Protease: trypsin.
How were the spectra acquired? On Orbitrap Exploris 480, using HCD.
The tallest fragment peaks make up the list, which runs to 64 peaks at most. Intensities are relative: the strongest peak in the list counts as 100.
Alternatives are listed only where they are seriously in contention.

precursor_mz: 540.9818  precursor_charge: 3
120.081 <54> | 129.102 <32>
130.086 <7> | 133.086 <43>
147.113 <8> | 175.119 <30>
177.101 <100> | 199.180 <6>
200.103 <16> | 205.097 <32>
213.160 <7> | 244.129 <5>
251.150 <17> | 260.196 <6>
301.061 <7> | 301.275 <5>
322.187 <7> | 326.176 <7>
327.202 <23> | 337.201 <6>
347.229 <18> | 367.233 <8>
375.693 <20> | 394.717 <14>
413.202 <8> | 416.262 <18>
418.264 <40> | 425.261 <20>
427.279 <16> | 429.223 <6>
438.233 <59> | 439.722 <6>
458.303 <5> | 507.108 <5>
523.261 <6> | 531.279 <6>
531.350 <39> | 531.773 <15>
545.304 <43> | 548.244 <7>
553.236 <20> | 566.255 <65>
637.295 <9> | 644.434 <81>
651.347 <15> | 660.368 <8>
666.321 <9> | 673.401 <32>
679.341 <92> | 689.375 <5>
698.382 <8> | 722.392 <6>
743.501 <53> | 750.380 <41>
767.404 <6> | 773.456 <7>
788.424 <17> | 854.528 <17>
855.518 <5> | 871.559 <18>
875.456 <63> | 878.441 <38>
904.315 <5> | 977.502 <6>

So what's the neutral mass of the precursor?
1619.924 Da, the result of (m/z minus 1.00728) times 3.

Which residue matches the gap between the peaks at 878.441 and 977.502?
A gap of 99.061 fits valine (V), residue mass 99.068.

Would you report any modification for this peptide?
No, none to report.

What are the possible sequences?
1. IHAEDIAQVLLASIK, probability 99%

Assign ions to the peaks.
ion	m/z
y1-H2O	129.102
y1-NH3	130.086
y1	147.113
int. AQ	200.103
int. VL	213.160
b2	251.150
y2	260.196
b3	322.187
y3	347.229
b7++	375.693
y4	418.264
y8-H2O++	427.279
b8++	439.722
y5	531.350
b5-H2O	548.244
b5	566.255
y6	644.434
a6	651.347
b6	679.341
y7	743.501
b7	750.380
y8-NH3	854.528
y8	871.559
b8	878.441
b9	977.502